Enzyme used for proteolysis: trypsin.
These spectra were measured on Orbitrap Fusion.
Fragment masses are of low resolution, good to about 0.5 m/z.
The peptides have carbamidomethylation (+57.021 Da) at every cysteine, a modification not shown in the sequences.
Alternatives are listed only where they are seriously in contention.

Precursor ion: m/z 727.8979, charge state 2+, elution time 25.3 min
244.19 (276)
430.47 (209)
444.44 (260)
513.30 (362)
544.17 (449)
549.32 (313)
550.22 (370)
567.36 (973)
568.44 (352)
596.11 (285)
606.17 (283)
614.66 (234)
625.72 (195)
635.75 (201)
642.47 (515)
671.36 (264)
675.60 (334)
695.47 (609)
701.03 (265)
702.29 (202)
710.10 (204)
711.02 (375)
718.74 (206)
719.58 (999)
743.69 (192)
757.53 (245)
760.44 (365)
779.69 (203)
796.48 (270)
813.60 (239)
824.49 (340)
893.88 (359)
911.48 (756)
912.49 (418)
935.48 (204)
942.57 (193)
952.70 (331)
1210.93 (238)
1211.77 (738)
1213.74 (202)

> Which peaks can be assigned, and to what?
y2 = 244.19, y5-18 = 549.32, y5 = 567.36, y5 13C = 568.44, y11(2+) = 671.36, y6 = 695.47, p-18(2+) = 718.74, b6 = 760.44, y7 = 824.49, y8-17 = 935.48, y8 = 952.70, b10 = 1211.77

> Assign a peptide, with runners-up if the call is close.
ILEFQEKPPEPK
Match confidence: secure, 99%

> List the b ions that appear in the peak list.
b6 and b10.